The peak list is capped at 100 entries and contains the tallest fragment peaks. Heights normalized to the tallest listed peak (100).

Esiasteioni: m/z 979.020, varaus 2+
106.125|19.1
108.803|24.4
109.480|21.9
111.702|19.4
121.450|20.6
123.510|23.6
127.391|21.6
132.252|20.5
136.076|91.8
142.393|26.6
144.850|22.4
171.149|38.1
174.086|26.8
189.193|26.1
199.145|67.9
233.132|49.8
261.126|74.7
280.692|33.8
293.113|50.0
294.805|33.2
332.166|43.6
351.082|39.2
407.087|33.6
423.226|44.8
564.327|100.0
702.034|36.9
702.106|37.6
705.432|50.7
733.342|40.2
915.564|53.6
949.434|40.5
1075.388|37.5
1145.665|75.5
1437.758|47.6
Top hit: VVIGPAPAPITEYELM(+15.99)IAG
ID confidence: fair, 65%
Other contenders: none in contention
Neutral mass: 1956.025 Da
Fragment matches: 136.076 = imm Y; 1145.665 = b12; 199.145 = b2; 915.564 = b10; 705.432 = b8; 1437.758 = b14; 332.166 = internal M(+15.99)IA; 733.342 = internal PITEYE; 171.149 = a2

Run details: The sample originates from Prevotella intermedia ATCC 25611 = DSM 20706. Recorded for this sample: strain: ATCC 25611. The digestion used trypsin. For these measurements the instrument was Orbitrap Fusion Lumos.